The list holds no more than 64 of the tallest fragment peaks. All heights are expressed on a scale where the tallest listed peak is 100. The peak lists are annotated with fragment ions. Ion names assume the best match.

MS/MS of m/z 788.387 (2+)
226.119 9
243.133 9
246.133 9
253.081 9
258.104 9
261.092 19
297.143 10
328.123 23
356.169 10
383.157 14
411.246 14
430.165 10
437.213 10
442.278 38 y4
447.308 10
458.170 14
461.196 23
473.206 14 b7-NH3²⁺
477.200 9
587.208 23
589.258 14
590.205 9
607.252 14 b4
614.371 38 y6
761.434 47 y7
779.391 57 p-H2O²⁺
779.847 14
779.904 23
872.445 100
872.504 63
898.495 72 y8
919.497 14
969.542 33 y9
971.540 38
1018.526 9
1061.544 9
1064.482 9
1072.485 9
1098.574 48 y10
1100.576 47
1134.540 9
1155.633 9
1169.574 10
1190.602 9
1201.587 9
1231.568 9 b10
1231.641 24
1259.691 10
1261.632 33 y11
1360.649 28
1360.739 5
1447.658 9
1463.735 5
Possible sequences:
#1 QWYEAHFATPLGR [0.99]
Chemical formula: C74H102N20O19
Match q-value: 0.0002
Order not fixed by the main ion series: Q1-W2, A8-T9, L11-R13

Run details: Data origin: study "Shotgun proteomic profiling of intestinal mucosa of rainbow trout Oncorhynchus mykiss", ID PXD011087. The sample was prepared from Oncorhynchus mykiss. Conditions of this sample: material: posterior intestinal mucosa; treatment: Yersinia ruckeri biotype 1 (CSF007-82) bath exposure; time: 3 days post exposure; extract: FASP tryptic digest. Proteins were proteolysed with trypsin. Spectra were acquired on TripleTOF 5600.